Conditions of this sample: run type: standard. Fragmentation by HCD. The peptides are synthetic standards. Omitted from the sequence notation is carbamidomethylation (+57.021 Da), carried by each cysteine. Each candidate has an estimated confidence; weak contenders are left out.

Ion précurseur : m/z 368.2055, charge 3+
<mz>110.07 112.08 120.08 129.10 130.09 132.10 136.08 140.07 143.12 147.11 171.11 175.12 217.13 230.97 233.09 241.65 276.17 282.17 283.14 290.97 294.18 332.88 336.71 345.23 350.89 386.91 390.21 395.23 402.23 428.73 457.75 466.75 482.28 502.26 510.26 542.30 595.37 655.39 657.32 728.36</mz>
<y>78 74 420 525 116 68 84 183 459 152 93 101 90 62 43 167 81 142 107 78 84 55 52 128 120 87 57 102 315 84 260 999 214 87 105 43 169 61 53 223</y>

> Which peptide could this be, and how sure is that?
GLEMLERVR
Match confidence: 0.99
Alternatives: none close

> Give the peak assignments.
143.12 a2, 171.11 b2, 175.12 y1, 336.71 y5^2+, 402.23 y6^2+, 457.75 y7-18^2+, 466.75 y7^2+, 542.30 y4-17, 655.39 y5-17

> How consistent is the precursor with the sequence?
Theoretical m/z 368.2061; mass error -1.6 ppm.

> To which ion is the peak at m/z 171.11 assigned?
The ion b2 accounts for m/z 171.11: the first 2 residues (GL), charge 1+.